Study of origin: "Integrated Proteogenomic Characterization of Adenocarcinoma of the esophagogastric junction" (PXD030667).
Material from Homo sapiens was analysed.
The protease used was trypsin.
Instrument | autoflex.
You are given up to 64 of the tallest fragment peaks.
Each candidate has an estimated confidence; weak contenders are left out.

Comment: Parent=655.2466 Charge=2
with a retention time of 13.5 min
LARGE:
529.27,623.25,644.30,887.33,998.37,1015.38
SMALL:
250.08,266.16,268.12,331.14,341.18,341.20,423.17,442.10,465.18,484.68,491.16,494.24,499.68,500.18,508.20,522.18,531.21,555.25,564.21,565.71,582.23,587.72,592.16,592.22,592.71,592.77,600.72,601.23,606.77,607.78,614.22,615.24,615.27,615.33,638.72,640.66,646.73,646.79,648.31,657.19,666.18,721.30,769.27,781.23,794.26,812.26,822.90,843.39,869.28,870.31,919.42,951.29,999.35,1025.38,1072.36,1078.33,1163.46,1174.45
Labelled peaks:
341.20 y3
423.17 b3
499.68 y8-NH3(2+)
508.20 y8(2+)
529.27 y5
623.25 p-CH4SO(2+)
644.30 y6
646.73 p-NH3(2+)
781.23 b5
870.31 y7-NH3
887.33 y7
951.29 b7-H2O
998.37 y8-NH3
1015.38 y8
Possible peptides:
1) M(+15.99)FQY(+79.97)DSTHGK (confidence 99%)
Elemental formula: C53H77N14O21PS
Precursor mass error: -4.5 ppm
Cleavages seen: 5 of 9
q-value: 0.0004
Protein match: Glyceraldehyde-3-phosphate dehydrogenase (GAPDH, P04406)
Organism: Homo sapiens
Residues the ladder does not order: M1-F2, S6-T7, H8-K10